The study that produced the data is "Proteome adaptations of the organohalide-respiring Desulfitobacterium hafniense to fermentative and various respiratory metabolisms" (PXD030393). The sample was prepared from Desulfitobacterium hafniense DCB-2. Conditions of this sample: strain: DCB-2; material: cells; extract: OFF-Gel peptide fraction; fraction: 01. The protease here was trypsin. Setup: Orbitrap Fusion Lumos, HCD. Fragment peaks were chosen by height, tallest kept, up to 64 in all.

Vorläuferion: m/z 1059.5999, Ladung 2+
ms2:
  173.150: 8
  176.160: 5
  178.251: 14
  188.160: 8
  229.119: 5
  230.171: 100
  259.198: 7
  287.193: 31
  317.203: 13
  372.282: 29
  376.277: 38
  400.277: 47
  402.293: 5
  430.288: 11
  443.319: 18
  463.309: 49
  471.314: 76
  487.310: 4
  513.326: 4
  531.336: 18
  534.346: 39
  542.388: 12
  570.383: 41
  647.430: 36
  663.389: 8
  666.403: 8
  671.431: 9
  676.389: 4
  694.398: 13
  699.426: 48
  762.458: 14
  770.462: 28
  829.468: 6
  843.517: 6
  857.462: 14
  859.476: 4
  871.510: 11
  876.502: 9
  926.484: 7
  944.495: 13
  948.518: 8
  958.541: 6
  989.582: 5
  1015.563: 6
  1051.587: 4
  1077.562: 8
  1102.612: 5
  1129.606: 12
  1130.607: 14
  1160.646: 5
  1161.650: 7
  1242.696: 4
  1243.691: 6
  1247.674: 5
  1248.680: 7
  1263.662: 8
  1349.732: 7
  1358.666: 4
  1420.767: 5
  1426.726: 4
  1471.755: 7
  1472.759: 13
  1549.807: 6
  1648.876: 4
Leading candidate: (tmt)-GLAVEATSGNLNDLASK(tmt)
Match confidence: very strong
Molecular formula: C85[13C]8H158N22[15N]2O31
Calculated mass: 2117.1734 Da
Precursor mass error: +5.6 ppm
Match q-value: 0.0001
Protein match: Large ribosomal subunit protein bL9 (rplI, B8G0I9)
Position in protein: 34-50
Species: Desulfitobacterium hafniense
Stretches of unproven order: none
Peaks accounted for: 229.119 -> VE internal | 230.171 -> intact tag | 259.198 -> a_1 | 287.193 -> b_1 | 372.282 -> a_2 | 376.277 -> y_1 | 400.277 -> b_2 | 443.319 -> a_3 | 463.309 -> y_2 | 471.314 -> b_3 | 534.346 -> y_3 | 542.388 -> a_4 | 570.383 -> b_4 | 647.430 -> y_4 | 671.431 -> a_5 | 699.426 -> b_5 | 762.458 -> y_5 | 770.462 -> b_6 | 843.517 -> a_7 | 859.476 -> y_6-NH3 | 871.510 -> b_7 | 876.502 -> y_6 | 958.541 -> b_8 | 989.582 -> y_7 | 1015.563 -> b_9 | 1129.606 -> b_10 | 1130.607 -> b_10 M+1 | 1160.646 -> y_9 | 1161.650 -> y_9 M+1 | 1242.696 -> b_11 | 1243.691 -> b_11 M+1 | 1247.674 -> y_10 | 1248.680 -> y_10 M+1 | 1471.755 -> b_13